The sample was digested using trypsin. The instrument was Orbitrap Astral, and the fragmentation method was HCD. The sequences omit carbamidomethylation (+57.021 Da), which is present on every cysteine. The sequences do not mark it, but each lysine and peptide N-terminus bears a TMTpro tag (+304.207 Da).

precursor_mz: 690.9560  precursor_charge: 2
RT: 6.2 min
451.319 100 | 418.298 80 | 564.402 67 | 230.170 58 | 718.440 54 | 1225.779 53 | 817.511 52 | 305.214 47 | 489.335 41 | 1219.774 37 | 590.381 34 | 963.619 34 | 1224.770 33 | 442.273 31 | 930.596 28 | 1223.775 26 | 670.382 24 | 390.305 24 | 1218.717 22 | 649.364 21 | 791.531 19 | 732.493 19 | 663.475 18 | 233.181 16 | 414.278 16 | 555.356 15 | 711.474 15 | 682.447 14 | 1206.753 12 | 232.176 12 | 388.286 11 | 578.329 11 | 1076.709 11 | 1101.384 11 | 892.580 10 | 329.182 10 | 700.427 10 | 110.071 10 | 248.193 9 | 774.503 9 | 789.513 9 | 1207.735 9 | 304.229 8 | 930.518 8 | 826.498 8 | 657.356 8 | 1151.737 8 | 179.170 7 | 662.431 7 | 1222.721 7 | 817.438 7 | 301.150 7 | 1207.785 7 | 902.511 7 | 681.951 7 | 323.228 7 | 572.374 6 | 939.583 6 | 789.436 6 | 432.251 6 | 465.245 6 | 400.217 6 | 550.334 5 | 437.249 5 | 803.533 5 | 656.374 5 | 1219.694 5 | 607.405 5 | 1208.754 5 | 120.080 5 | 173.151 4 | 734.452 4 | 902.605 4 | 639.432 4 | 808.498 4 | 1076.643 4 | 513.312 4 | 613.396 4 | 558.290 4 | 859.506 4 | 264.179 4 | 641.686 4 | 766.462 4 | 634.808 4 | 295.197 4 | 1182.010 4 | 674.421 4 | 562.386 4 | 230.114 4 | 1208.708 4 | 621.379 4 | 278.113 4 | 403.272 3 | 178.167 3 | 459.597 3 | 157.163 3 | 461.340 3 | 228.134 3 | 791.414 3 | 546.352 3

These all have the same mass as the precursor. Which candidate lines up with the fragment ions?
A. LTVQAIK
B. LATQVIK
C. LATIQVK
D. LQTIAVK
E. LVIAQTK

Candidate B, LATQVIK.

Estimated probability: 99%
Labelled peaks: 228.134 int. QV, 230.114 int. TQ, 301.150 int. ATQ, 305.214 whole tag, 329.182 int. TQV, 390.305 a1, 400.217 int. ATQV, 418.298 b1, 451.319 y1, 461.340 a2, 489.335 b2, 562.386 a3, 564.402 y2, 572.374 b3-H2O, 590.381 b3, 663.475 y3, 681.951 p-H2O++, 682.447 p-NH3++, 700.427 b4-H2O, 718.440 b4, 774.503 y4-NH3, 789.513 a5, 791.531 y4, 817.511 b5, 892.580 y5, 902.605 a6, 930.596 b6, 963.619 y6